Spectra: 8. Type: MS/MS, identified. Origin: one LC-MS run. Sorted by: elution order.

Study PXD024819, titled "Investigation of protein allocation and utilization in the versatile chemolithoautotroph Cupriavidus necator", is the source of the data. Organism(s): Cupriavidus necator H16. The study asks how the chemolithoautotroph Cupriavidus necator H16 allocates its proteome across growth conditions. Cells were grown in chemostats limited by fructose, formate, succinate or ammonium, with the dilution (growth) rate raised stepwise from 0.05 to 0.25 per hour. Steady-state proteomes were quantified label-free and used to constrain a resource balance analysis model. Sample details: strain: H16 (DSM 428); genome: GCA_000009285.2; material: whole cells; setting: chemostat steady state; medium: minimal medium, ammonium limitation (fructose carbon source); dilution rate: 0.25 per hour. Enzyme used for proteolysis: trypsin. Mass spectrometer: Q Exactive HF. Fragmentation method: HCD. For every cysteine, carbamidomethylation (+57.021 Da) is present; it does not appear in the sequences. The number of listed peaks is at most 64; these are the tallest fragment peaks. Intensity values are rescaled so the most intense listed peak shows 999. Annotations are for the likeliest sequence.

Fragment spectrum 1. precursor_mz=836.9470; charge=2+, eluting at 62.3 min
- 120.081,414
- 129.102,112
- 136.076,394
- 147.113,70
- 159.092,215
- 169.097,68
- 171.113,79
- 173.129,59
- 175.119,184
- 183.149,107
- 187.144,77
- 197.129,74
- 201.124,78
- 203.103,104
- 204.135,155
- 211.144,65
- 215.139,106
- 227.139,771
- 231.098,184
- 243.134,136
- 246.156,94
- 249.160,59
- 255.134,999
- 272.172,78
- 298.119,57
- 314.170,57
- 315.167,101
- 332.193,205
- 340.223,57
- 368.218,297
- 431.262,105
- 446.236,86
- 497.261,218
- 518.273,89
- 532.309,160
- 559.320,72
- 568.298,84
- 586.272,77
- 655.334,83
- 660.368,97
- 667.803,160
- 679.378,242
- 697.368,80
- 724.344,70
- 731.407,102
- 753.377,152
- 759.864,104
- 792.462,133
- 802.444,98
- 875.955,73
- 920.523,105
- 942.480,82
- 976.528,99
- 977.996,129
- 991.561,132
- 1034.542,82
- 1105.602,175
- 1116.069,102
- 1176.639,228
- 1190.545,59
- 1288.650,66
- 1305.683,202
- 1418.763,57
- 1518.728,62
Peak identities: y1 = 147.113; y2 = 204.135; y3 = 332.193; y4 = 431.262; y5 = 532.309; y6 = 679.378; y7 = 792.462; y8 = 920.523; y9 = 991.561; y10 = 1105.602; y11 = 1176.639; y12 = 1305.683; y13 = 1418.763; b2 = 255.134; b3 = 368.218; b4 = 497.261; b5 = 568.298; b7 = 753.377; y1-H2O = 129.102; y3-NH3 = 315.167; y12-NH3 = 1288.650; a2 = 227.139; a3 = 340.223; int TV-CO = 173.129; int TV = 201.124; int LE-CO = 215.139; int LE = 243.134; int LEA = 314.170; immonium F = 120.081
Top candidate: [Delta:H(2)C(2)]-DLLEANAQIFTVQGK
Reliability: 0.85
Not ruled out: something unlisted - 0.15
Error: -2.2 ppm
Cleavages seen: 13 of 14
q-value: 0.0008

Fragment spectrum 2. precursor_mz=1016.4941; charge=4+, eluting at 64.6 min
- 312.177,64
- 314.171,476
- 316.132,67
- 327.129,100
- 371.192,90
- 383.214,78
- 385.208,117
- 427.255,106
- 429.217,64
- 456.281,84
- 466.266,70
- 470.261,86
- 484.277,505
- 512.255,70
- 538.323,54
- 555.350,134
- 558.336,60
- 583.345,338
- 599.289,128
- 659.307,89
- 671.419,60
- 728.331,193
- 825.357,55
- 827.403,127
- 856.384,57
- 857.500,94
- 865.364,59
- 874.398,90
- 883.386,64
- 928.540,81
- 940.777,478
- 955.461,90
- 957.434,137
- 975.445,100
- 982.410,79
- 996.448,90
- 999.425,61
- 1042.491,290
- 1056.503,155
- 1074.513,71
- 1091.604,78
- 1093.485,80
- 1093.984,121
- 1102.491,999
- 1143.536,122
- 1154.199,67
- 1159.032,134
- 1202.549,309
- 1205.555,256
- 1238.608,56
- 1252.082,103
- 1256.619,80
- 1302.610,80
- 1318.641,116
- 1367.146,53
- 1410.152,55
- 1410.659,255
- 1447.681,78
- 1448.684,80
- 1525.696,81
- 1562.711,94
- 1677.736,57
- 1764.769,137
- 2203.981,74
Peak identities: y2 = 312.177; y3 = 383.214; y4 = 512.255; y5 = 599.289; y6 = 728.331; y7 = 827.403; y8 = 955.461; y9 = 1042.491; y10 = 1205.555; y11 = 1318.641; y12 = 1447.681; y13 = 1562.711; y14 = 1677.736; y15 = 1764.769; y17 2+ = 996.448; y19 = 2203.981; y19 2+ = 1102.491; y20 2+ = 1159.032; y21 2+ = 1202.549; y22 2+ = 1252.082; y23 2+ = 1302.610; y25 2+ = 1410.152; b3 = 314.171; b4 = 427.255; b5 = 484.277; b6 = 583.345; y19-H2O 2+ = 1093.485; y19-NH3 2+ = 1093.984; b5-H2O = 466.266; a5 = 456.281; a6 = 555.350; int PSM = 316.132; int PDN = 327.129; int PSML = 429.217; int PSMLTE = 659.307; y25 2+ isotope = 1410.659; y12 isotope = 1448.684
Top candidate: DVVLGVPSMLTESQTVSLPDNLSDDELYSQVESEAHR at M+3
Reliability: 0.98
Cleavages seen: 25 of 36
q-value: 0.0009

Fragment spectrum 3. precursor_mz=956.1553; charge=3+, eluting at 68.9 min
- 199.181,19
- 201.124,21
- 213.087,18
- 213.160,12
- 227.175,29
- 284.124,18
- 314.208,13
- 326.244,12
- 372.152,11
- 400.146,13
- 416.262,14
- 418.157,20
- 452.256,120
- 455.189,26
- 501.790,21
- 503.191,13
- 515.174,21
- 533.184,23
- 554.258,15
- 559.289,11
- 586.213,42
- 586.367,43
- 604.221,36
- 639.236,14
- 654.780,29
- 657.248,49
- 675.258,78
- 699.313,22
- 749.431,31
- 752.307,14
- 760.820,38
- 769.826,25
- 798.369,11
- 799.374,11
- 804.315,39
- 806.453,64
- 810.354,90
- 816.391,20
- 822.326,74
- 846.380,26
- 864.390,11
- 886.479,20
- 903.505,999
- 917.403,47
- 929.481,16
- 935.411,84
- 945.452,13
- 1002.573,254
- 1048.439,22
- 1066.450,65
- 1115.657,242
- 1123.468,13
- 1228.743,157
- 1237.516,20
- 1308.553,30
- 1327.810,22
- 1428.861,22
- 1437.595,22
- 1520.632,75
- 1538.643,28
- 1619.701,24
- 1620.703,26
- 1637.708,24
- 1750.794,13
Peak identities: y4 = 416.262; y6 = 586.367; y7 = 749.431; y8 = 806.453; y9 = 903.505; y9 2+ = 452.256; y10 = 1002.573; y10 2+ = 501.790; y11 = 1115.657; y12 = 1228.743; y13 = 1327.810; y14 = 1428.861; b5 = 418.157; b6 = 533.184; b7 = 604.221; b8 = 675.258; b9 = 822.326; b10 = 935.411; b11 = 1066.450; b12 = 1123.468; b13 = 1237.516; b14 = 1308.553; b15 = 1437.595; b16 = 1538.643; b17 = 1637.708; b18 = 1750.794; y9-NH3 = 886.479; b5-H2O = 400.146; b6-H2O = 515.174; b7-H2O = 586.213; b8-H2O = 657.248; b9-H2O = 804.315; b10-H2O = 917.403; b11-H2O = 1048.439; b16-H2O = 1520.632; b17-H2O = 1619.701; int II-CO = 199.181; int TV = 201.124; int VI = 213.160; int II = 227.175; int TVI = 314.208; int VII = 326.244; int GNAE = 372.152; int PGYGLA = 559.289; b17-H2O isotope = 1620.703
Top candidate: SGSADDAAFLMGNAETVIIVPGYGLAVAR at M+1
Reliability: 0.99
Cleavages seen: 20 of 28
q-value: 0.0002

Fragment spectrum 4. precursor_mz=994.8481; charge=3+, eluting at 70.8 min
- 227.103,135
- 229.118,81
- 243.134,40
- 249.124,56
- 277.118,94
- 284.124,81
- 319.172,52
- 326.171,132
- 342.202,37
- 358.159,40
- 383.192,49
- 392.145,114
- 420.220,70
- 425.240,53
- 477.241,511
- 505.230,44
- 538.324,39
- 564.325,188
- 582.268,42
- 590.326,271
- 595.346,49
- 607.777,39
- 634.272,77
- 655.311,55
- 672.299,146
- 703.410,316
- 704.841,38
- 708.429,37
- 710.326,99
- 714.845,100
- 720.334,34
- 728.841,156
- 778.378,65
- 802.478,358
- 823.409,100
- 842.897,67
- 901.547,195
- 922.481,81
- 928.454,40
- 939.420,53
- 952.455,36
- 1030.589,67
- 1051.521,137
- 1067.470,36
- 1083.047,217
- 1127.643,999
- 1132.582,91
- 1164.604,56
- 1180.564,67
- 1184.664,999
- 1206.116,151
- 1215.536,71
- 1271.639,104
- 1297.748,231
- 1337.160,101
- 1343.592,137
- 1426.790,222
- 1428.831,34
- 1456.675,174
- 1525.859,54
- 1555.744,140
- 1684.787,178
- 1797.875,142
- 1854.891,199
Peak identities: y3 = 319.172; y4 = 420.220; y5 = 477.241; y6 = 590.326; y7 = 703.410; y8 = 802.478; y9 = 901.547; y10 = 1030.589; y11 = 1127.643; y11 2+ = 564.325; y12 = 1184.664; y13 = 1297.748; y14 = 1426.790; y15 = 1525.859; b2 = 277.118; b3 = 392.145; b4 = 505.230; b5 = 634.272; b8 = 939.420; b10 = 1215.536; b11 = 1343.592; b11 2+ = 672.299; b12 = 1456.675; b12 2+ = 728.841; b13 = 1555.744; b13 2+ = 778.378; b14 = 1684.787; b14 2+ = 842.897; b15 = 1797.875; b16 = 1854.891; b12-NH3 2+ = 720.334; a2 = 249.124; int EP = 227.103; int DL = 229.118; int LE = 243.134; int GPE = 284.124; int PEV = 326.171; int LVE = 342.202; int EDL = 358.159; int GPEV = 383.192; int PEVV = 425.240; int PEVVL = 538.324; int PAHFE = 582.268; int PAHFEQ = 710.326
Top candidate: FEDLEPAHFEQLVELGPEVVLLGTGSR at M+1
Reliability: 0.99
Cleavages seen: 20 of 26
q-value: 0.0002

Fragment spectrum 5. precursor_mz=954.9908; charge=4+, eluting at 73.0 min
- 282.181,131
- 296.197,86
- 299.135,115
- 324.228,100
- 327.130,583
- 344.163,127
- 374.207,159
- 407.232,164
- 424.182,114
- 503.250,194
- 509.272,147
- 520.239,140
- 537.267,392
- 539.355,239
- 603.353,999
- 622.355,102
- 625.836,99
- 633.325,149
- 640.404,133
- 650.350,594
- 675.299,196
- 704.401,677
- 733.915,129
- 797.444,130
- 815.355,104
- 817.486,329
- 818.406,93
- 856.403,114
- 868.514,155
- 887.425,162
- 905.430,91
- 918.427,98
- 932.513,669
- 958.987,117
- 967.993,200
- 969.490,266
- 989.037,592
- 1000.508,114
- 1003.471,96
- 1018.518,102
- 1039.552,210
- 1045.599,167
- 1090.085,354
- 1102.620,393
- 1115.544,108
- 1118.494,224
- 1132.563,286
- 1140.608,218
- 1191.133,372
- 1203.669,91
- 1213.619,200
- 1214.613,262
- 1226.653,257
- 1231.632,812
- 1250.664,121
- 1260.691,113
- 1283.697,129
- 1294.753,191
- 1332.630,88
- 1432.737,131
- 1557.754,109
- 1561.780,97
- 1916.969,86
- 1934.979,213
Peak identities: y3 = 407.232; y5 = 603.353; y6 = 704.401; y7 = 817.486; y8 = 932.513; y9 = 1045.599; y10 = 1102.620; y11 = 1203.669; y12 = 1260.691; y14 = 1432.737; y15 = 1561.780; y18 = 1934.979; y18 2+ = 967.993; b7 = 818.406; b8 = 905.430; b9 = 1018.518; b10 = 1132.563; b11 = 1231.632; b14 = 1557.754; y5-CH4SO = 539.355; y6-CH4SO = 640.404; y8-CH4SO = 868.514; y18-H2O = 1916.969; y18-H2O 2+ = 958.987; b3-H2O = 296.197; b8-H2O = 887.425; b9-H2O = 1000.508; b10-NH3 = 1115.544; b11-H2O = 1213.619; b11-NH3 = 1214.613; int PII = 324.228; int PDN = 327.130; int PVM[Oxidation] = 344.163; int IPY = 374.207; int PDNP = 424.182; int PYIE = 503.250; int PDNPI = 537.267; int PDNPII = 650.350; int PYIEGD = 675.299
Top candidate: ITVNQDFSLNVPDNPIIPYIEGDGTGLDITPVM[Oxidation]IK at M+2
Reliability: 0.85
Not ruled out: ITVNQDFSLNVPDN[Deamidated]PIIPYIEGDGTGLDITPVM[Oxidation]IK at M+1 - 0.15
Either deamidation, or the instrument picked a heavier isotope.
Cleavages seen: 18 of 34
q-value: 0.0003

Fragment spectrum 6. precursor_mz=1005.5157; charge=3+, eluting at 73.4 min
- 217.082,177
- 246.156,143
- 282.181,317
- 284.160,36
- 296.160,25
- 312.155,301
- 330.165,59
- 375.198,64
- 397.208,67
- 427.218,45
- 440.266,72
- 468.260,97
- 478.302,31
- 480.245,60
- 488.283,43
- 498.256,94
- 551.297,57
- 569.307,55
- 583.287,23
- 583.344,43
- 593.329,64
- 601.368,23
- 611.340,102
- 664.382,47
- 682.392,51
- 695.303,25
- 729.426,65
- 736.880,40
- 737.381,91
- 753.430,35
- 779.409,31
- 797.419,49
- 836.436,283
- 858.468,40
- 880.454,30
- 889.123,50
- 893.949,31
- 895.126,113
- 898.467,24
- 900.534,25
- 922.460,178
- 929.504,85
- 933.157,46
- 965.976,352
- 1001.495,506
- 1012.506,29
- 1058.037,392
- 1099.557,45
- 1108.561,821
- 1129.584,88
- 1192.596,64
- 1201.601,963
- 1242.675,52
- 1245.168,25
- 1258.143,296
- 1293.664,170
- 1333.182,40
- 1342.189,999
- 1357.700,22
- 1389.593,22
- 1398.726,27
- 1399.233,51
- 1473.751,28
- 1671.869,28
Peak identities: y2 = 246.156; y3 = 375.198; y4 = 488.283; y5 = 601.368; y6 = 729.426; y7 = 858.468; y8 = 929.504; y10 = 1129.584; y11 = 1242.675; y12 = 1357.700; y15 = 1671.869; y15 2+ = 836.436; y16 2+ = 893.949; y17 2+ = 922.460; y18 2+ = 965.976; y19 2+ = 1001.495; y20 2+ = 1058.037; y21 2+ = 1108.561; y22 2+ = 1201.601; y23 2+ = 1258.143; y24 2+ = 1293.664; y25 2+ = 1342.189; y25 3+ = 895.126; y26 2+ = 1398.726; b2 = 217.082; b3 = 330.165; b4 = 427.218; b5 = 498.256; b6 = 611.340; b7 = 797.419; b8 = 898.467; y21-H2O 2+ = 1099.557; y22-H2O 2+ = 1192.596; y25-H2O 2+ = 1333.182; b3-H2O = 312.155; b5-H2O = 480.245; b6-H2O = 593.329; b7-H2O = 779.409; b8-H2O = 880.454; a6 = 583.344; int LPA = 282.181; int PALW = 468.260; int PALWT = 569.307; int PALWTL = 682.392; y26 2+ isotope = 1399.233
Top candidate: DTLPALWTLASGDTGRDIAEAEQLLEAR at M+2
Reliability: 0.99
Cleavages seen: 22 of 27
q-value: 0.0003

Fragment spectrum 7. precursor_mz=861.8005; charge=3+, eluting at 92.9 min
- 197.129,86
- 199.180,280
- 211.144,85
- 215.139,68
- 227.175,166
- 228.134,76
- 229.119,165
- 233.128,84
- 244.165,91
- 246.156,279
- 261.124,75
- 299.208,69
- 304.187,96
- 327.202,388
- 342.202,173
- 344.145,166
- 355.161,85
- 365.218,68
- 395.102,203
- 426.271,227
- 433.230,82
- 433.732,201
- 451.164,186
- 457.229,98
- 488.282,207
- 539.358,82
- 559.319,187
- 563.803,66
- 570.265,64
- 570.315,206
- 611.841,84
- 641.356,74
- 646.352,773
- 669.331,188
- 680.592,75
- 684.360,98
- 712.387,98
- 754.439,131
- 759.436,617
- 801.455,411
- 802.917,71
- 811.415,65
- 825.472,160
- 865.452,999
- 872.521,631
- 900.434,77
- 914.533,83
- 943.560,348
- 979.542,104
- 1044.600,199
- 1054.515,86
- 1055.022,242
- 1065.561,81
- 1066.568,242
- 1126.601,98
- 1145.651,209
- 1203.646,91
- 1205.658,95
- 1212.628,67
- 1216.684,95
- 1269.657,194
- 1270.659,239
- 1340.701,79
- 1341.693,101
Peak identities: y2 = 246.156; y4 = 488.282; y5 = 559.319; y6 = 646.352; y7 = 759.436; y8 = 872.521; y9 = 943.560; y10 = 1044.600; y11 = 1145.651; y12 = 1216.684; b4 = 327.202; b5 = 426.271; b6 = 539.358; b9 = 914.533; b12 = 1203.646; a4 = 299.208; int GVA = 228.134; int IDL = 342.202
Top candidate: VGVAVIDLFTGMYATTAILSALEAR at M+1
Reliability: 0.98
Cleavages seen: 15 of 24
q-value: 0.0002

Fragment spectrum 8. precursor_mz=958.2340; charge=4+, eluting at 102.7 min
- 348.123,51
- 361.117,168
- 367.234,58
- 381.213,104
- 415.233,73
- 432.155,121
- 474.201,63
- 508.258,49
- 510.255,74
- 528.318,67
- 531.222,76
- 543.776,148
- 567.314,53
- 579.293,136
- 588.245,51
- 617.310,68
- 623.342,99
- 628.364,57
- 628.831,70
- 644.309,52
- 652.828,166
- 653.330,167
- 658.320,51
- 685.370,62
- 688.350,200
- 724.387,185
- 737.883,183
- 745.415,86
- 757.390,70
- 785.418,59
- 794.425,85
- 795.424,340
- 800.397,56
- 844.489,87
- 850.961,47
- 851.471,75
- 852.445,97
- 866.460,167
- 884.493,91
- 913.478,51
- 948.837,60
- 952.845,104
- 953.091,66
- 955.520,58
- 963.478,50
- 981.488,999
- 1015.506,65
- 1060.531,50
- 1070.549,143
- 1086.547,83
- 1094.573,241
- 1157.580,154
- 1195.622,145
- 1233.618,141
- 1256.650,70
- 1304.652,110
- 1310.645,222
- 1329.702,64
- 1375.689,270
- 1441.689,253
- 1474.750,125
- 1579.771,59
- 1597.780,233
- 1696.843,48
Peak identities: y3 = 381.213; y4 = 510.255; y5 = 623.342; y6 = 724.387; y7 = 795.424; y8 = 866.460; y9 = 981.488; y10 = 1094.573; y11 = 1195.622; y12 = 1310.645; y13 = 1441.689; y15 = 1597.780; y16 = 1696.843; b4 = 415.233; b5 = 528.318; b7 = 785.418; b8 = 884.493; b9 = 955.520; b10 = 1070.549; b11 = 1233.618; b12 = 1304.652; b13 = 1375.689; b14 = 1474.750; y9-H2O = 963.478; y15-H2O = 1579.771; int MDT = 348.123; int CAE = 361.117; int CAEA = 432.155; int LCAE = 474.201; int PVIEQ = 567.314
Top candidate: AFPVIEQVADYAAVLLCAEAVGVMDTLN[Deamidated]AATLEYAK at M+2
Reliability: 0.90
Cleavages seen: 23 of 35